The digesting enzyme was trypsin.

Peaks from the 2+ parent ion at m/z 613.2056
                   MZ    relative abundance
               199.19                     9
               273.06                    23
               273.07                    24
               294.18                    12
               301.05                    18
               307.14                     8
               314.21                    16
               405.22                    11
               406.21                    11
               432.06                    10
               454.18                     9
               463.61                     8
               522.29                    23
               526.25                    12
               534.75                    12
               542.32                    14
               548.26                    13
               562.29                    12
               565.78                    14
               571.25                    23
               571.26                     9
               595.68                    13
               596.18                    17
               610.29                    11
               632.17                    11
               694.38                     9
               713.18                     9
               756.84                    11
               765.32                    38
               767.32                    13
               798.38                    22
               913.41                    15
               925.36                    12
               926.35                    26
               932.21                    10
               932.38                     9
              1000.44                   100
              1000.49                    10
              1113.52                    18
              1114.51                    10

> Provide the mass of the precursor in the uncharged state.
The m/z less the proton mass (1.00728), all multiplied by 2, is 1224.397 Da.

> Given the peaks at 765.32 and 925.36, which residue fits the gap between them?
The residue matching the gap of 160.04 is cysteine (C) with carbamidomethylation, residue mass 160.03.

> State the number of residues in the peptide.
Number of residues: 8.

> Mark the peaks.
- a2, 273.06
- y2, 294.18
- b2, 301.05
- y3-H2O, 405.22
- y6-H2O 2+, 454.18
- y4, 522.29
- internal C[Carbamidomethyl]Y[Phospho]VE, 632.17
- y5, 765.32
- y6, 925.36
- b6, 932.21

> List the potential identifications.
#1 GY[Phospho]C[Carbamidomethyl]Y[Phospho]VEFK (prob. 99%)

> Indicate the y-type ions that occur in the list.
y2, y4, y5 and y6.